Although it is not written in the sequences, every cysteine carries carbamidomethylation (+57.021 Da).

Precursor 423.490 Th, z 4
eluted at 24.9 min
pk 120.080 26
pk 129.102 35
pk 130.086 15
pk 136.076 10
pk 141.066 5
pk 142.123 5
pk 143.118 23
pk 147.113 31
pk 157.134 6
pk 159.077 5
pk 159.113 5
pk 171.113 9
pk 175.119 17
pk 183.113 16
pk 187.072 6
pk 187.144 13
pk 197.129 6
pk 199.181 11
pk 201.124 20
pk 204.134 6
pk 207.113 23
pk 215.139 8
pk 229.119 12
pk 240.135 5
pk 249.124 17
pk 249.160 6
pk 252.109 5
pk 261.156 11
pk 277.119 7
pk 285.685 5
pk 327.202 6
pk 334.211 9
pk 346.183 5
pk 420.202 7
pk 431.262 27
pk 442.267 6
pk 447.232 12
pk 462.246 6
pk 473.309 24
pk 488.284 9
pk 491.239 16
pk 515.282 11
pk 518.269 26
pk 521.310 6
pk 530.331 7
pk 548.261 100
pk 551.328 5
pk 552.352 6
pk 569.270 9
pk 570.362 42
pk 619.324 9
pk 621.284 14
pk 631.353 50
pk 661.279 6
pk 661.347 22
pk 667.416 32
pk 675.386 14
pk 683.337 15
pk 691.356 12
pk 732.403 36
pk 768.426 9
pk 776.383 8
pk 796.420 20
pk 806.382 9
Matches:
1. LDPAKQEELPPPTKK, fairly high, 90%
PTMs: none
Calculated mass: 1689.9301 Da
Intensity explained: 28%
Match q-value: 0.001
Measured neutral mass: 1689.931 Da
Fragment assignments: 129.102 is y1-H2O; 130.086 is y1-NH3; 147.113 is y1; 201.124 is a2; 229.119 is b2; 285.685 is y5²⁺; 327.202 is int. PTK; 334.211 is y6²⁺; 473.309 is y4; 488.284 is y13³⁺; 521.310 is int. PPPTK; 552.352 is y5-H2O; 570.362 is y5; 667.416 is y6; 683.337 is int. PAKQEE

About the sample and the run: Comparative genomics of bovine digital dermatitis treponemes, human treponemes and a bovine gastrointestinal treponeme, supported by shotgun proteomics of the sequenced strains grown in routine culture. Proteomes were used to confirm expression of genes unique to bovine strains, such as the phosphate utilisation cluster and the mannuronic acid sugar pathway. For digestion, trypsin was used. Mass spectrometer: Q Exactive.